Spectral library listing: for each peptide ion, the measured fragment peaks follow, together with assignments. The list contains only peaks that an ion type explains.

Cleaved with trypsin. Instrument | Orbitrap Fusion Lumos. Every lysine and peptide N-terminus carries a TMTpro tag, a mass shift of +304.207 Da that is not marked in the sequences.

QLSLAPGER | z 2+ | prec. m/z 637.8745
[175.119,59] <y1>,
[226.118,6] <APG internal>,
[284.124,14] <PGE internal>,
[305.214,27] <cleaved tag>,
[344.155,7] <y3-NH3>,
[405.278,10] <a1>,
[433.273,54] <b1>,
[441.209,100] <y4-NH3>,
[458.235,53] <y4>,
[512.246,12] <y5-NH3>,
[529.273,20] <y5>,
[546.360,23] <b2>,
[615.377,10] <b3-H2O>,
[628.867,16] <p-H2O^2+>,
[633.390,35] <b3>,
[642.359,14] <y6>,
[718.476,8] <a4>,
[728.461,10] <b4-H2O>,
[729.387,33] <y7>,
[746.472,49] <b4>,
[789.519,9] <a5>,
[817.509,82] <b5>,
[842.472,44] <y8>
Est. probability: 0.99

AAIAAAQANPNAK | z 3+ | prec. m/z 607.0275
[184.108,4] <NP-CO internal>,
[200.103,13] <AQ internal>,
[212.103,12] <NP internal>,
[271.140,6] <AAQ internal>,
[283.140,6] <ANP internal>,
[305.215,8] <cleaved tag>,
[358.716,15] <y4-NH3^2+>,
[367.230,35] <y4^2+>,
[376.252,11] <b1>,
[447.289,32] <b2>,
[451.320,36] <y1>,
[522.357,48] <y2>,
[532.380,4] <a3>,
[560.373,63] <b3>,
[619.372,12] <y3-NH3>,
[631.410,100] <b4>,
[636.400,31] <y3>,
[674.453,4] <a5>,
[702.448,81] <b5>,
[716.429,6] <y4-NH3>,
[733.453,83] <y4>,
[773.484,48] <b6>,
[830.472,4] <y5-NH3>,
[847.496,11] <y5>,
[873.550,1] <a7>,
[901.544,18] <b7>,
[918.540,4] <y6>,
[972.579,9] <b8>,
[1069.604,1] <b9-NH3>,
[1086.618,6] <b9>
Est. probability: 0.99

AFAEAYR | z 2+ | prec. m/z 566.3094
[136.075,40] <immonium Y>,
[158.092,21] <y1-NH3>,
[175.118,77] <y1>,
[305.214,31] <cleaved tag>,
[321.155,34] <y2-NH3>,
[338.180,16] <y2>,
[376.251,28] <b1>,
[409.218,100] <y3>,
[419.192,13] <FAEA internal>,
[523.319,39] <b2>,
[538.260,8] <y4>,
[594.356,47] <b3>,
[609.298,13] <y5>,
[695.401,17] <a4>,
[723.399,100] <b4>,
[756.367,23] <y6>,
[794.434,73] <b5>
Est. probability: 0.99

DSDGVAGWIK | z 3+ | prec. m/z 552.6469
[159.091,57] <immonium W>,
[216.113,8] <GW-CO internal>,
[244.108,12] <GW internal>,
[305.214,4] <cleaved tag>,
[315.145,6] <AGW internal>,
[367.231,8] <y3-NH3^2+>,
[420.242,9] <b1>,
[451.320,100] <y1>,
[507.274,5] <b2>,
[564.403,62] <y2>,
[622.299,15] <b3>,
[679.321,50] <b4>,
[750.395,22] <a5>,
[750.480,6] <y3>,
[778.388,38] <b5>,
[807.505,7] <y4>,
[849.424,18] <b6>,
[906.448,49] <b7>
Est. probability: 0.99

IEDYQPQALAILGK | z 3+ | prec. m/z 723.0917
[136.076,6] <immonium Y>,
[198.123,2] <QP-CO internal>,
[226.118,26] <QP internal>,
[256.165,1] <ALA internal>,
[292.128,1] <YQ internal>,
[297.155,29] <PQA internal>,
[305.213,2] <cleaved tag>,
[390.304,1] <a1>,
[410.239,7] <PQAL internal>,
[418.298,4] <b1>,
[451.320,10] <y1>,
[481.276,5] <PQALA internal>,
[508.341,59] <y2>,
[547.341,4] <b2>,
[621.425,28] <y3>,
[662.367,23] <b3>,
[734.509,14] <y4>,
[797.435,2] <a4>,
[805.546,9] <y5>,
[825.430,17] <b4>,
[918.631,2] <y6>,
[925.493,7] <a5>,
[935.477,3] <b5-H2O>,
[953.489,100] <b5>,
[989.664,2] <y7>,
[1178.595,2] <b7>,
[1249.636,3] <b8>
Est. probability: 0.99

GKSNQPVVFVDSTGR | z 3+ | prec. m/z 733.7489
[420.220,100] <y4>,
[441.288,10] <b3^2+>,
[498.308,11] <b4^2+>,
[535.243,13] <y5>,
[562.338,90] <b5^2+>,
[634.318,11] <y6>,
[660.401,41] <b7^2+>,
[709.932,28] <b8^2+>,
[728.080,24] <p-NH3^3+>,
[781.384,35] <y7>,
[880.451,26] <y8>,
[979.520,13] <y9>,
[1076.573,80] <y10>,
[1187.612,9] <y11-NH3>
Est. probability: 0.99